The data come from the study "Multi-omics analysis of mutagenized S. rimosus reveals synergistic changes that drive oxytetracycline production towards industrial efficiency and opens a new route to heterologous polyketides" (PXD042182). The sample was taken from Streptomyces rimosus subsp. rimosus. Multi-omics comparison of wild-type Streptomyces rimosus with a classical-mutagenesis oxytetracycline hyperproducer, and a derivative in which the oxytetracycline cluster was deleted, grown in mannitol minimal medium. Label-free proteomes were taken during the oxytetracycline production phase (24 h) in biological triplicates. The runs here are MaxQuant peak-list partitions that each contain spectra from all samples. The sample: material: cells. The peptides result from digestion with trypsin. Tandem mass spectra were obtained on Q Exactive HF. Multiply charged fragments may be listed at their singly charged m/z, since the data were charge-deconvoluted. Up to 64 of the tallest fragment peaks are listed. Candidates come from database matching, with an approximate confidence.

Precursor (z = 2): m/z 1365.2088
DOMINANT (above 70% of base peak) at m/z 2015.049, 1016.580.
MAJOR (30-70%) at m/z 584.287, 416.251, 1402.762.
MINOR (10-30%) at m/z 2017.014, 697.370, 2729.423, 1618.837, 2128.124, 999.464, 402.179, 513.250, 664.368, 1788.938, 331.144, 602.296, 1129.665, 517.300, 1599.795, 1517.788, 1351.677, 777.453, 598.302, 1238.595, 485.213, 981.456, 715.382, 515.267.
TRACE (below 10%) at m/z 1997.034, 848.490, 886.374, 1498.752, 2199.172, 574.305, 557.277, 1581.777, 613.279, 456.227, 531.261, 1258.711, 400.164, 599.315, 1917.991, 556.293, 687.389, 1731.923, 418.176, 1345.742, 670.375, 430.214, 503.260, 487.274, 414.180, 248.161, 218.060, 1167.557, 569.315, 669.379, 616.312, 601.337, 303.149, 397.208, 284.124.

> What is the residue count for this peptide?
27 residues.

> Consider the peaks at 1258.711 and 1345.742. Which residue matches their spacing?
The difference is 87.031, which corresponds to serine (S), residue mass 87.032.

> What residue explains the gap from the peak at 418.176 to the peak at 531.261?
The peaks are 113.085 apart, matching leucine or isoleucine (L/I) with residue mass 113.084.

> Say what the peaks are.
248.16 -> y2, 416.25 -> y4, 517.30 -> y5, 664.37 -> y6, 777.45 -> y7, 848.49 -> y8, 1016.58 -> y10, 1129.67 -> y11, 1258.71 -> y12, 1345.74 -> y13, 1402.76 -> y14, 1517.79 -> y15, 1618.84 -> y16, 1731.92 -> y17, 1788.94 -> y18, 1917.99 -> y19, 2015.05 -> y20, 2128.12 -> y21, 2199.17 -> y22, 418.18 -> b4, 531.26 -> b5, 602.30 -> b6, 715.38 -> b7, 1997.03 -> y20-H2O, 400.16 -> b4-H2O, 513.25 -> b5-H2O, 584.29 -> b6-H2O, 697.37 -> b7-H2O, 574.31 -> a6, 687.39 -> a7, 2729.42 -> p, 218.06 -> internal C[Carbamidomethyl]G, 284.12 -> internal PEG, 331.14 -> internal C[Carbamidomethyl]GL, 397.21 -> internal LPEG, 402.18 -> internal C[Carbamidomethyl]GLA, 430.21 -> internal VC[Carbamidomethyl]GL, 601.34 -> internal PAAIFT

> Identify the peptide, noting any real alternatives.
TVC[Carbamidomethyl]GLALPEGLTDGSELPAAIFTPATK (prob. 99%)

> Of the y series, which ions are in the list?
y2, y4, y5, y6, y7, y8, y10, y11, y12, y13, y14, y15, y16, y17, y18, y19, y20, y21 and y22.

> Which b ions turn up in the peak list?
b4, b5, b6 and b7.

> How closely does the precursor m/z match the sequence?
Calculation gives m/z 1365.2069, hence an error of +1.4 ppm.